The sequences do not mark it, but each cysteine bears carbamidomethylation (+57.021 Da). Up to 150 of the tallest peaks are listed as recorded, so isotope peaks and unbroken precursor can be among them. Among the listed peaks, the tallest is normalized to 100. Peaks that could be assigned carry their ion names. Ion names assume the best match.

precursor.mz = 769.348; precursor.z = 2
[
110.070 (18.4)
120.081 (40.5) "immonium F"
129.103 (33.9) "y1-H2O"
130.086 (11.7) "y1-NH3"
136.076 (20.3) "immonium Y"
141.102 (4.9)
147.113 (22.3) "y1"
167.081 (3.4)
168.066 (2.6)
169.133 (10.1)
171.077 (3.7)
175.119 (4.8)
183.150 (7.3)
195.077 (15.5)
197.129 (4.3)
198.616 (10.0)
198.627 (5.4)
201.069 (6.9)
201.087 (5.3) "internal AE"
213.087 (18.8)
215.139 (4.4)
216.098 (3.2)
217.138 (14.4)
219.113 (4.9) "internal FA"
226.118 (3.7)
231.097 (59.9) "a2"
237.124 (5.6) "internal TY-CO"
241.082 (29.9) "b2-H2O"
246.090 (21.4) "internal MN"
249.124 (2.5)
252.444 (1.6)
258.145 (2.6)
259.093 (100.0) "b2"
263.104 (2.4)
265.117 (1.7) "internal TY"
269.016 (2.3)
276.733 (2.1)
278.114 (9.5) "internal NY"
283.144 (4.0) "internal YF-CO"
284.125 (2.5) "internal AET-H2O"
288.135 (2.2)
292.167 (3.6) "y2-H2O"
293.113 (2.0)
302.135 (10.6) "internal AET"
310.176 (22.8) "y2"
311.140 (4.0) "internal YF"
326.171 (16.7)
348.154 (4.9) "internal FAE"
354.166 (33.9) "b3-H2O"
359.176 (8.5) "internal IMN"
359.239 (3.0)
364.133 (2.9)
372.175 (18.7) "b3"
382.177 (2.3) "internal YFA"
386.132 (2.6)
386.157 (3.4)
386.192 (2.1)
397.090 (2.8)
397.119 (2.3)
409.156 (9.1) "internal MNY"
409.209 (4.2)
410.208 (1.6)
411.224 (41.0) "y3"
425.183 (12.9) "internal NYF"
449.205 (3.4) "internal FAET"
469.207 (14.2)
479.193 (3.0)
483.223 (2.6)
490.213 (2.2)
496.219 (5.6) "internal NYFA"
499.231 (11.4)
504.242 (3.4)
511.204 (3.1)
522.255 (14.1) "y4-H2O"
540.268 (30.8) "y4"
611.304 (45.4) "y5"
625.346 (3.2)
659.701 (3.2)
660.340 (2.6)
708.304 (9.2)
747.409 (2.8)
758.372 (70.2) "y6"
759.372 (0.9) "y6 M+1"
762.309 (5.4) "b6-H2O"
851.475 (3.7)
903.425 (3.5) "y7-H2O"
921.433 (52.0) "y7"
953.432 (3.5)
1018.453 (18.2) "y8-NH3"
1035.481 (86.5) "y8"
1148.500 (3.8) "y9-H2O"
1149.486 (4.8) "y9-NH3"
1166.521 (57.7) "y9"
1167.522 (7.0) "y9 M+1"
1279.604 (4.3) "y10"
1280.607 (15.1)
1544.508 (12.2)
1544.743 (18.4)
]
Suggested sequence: EEIMNYFAETYK
Reliability: 0.99
Calculated mass: 1536.6806 Da
Bonds covered: 10 of 11
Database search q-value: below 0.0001
Order taken from the database: none

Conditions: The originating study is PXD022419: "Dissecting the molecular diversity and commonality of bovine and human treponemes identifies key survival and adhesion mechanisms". Comparative genomics of bovine digital dermatitis treponemes, human treponemes and a bovine gastrointestinal treponeme, supported by shotgun proteomics of the sequenced strains grown in routine culture. Proteomes were used to confirm expression of genes unique to bovine strains, such as the phosphate utilisation cluster and the mannuronic acid sugar pathway. Experimental condition: organism: Treponema phagedenis; material: cell pellet. The proteins were cleaved with trypsin. MS used: Q Exactive.